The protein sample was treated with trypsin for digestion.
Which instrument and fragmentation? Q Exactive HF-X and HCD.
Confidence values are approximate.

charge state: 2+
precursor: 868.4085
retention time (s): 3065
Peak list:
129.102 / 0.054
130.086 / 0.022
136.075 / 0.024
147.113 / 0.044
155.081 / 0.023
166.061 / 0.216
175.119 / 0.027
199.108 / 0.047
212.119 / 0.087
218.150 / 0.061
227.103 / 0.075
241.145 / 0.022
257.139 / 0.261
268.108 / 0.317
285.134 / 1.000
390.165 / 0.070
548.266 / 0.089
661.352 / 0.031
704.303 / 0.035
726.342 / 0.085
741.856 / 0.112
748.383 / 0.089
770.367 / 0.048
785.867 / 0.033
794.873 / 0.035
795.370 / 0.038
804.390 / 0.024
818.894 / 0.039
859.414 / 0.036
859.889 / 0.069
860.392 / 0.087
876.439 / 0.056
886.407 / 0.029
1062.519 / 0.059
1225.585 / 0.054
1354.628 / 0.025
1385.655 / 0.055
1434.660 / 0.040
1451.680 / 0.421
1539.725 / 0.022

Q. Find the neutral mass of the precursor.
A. 1734.802 Da, i.e. (m/z − 1.00728) × 2.

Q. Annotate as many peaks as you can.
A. 147.113 y1 | 218.150 y2 | 548.266 y5 | 661.352 y6 | 748.383 y7 | 876.439 y8 | 1062.519 y9 | 1225.585 y10 | 1354.628 y11 | 1451.680 y12 | 726.342 y12++ | 794.873 y13++ | 285.134 b2 | 129.102 y1-H2O | 130.086 y1-NH3 | 1434.660 y12-NH3 | 785.867 y13-H2O++ | 257.139 a2 | 859.889 precursor-NH3++ | 199.108 internal PE-CO | 227.103 internal PE | 390.165 internal PEY | 704.303 internal PEYWQ | 136.075 immonium Y | 795.370 y13++ isotope | 860.392 precursor-NH3++ isotope

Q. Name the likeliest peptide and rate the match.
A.
* FHPEYWQSISNEAK, probability 99%

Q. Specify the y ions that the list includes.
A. y1, y2, y5, y6, y7, y8, y9, y10, y11, y12 and y13.